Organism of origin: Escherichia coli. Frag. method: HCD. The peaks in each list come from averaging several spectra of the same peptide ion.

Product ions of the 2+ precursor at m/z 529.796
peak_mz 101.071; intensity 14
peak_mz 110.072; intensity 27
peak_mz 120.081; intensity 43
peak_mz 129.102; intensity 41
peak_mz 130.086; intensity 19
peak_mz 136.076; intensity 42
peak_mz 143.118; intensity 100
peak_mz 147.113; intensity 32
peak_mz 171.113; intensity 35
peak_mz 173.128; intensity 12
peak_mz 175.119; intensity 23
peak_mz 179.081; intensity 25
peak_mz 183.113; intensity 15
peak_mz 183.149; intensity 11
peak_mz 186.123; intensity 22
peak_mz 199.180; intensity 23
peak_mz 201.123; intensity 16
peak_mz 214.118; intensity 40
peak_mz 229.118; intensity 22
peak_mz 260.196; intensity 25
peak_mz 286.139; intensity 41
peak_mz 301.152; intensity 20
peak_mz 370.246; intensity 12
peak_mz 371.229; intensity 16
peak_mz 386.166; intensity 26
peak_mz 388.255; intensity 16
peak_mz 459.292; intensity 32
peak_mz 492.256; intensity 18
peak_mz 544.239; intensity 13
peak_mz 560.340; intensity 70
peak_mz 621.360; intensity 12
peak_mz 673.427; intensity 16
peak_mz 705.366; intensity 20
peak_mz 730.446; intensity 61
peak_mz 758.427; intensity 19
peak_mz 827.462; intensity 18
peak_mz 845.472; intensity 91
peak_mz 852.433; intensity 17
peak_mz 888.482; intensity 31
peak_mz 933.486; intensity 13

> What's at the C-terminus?
The residue is lysine (K).

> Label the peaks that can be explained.
internal GL-28 = 143.118 | y8 = 845.472 | y5 = 560.340 | y7 = 730.446 | internal IDG = 286.139 | y1-18 = 129.102 | b2 = 214.118 | internal GL = 171.113 | y1 = 147.113 | y4 = 459.292 | b4 = 386.166 | y2 = 260.196 | a2 = 186.123 | internal ID = 229.118 | a3 = 301.152 | y1-17 = 130.086 | y8-18 = 827.462 | internal ID-28 = 201.123 | y3 = 388.255 | y3-17 = 371.229 | y6 = 673.427 | Imm-Q = 101.071 | y3-18 = 370.246

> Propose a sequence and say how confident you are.
(+43.01)-GIDGLTAQLK, near certain

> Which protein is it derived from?
Intermembrane phospholipid transport system binding protein MlaC (mlaC, P0ADV7), residues 189 to 198.

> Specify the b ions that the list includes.
b2 and b4.

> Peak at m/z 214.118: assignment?
Assignment for m/z 214.118: b2, i.e. the first 2 residues (GI), charge 1+.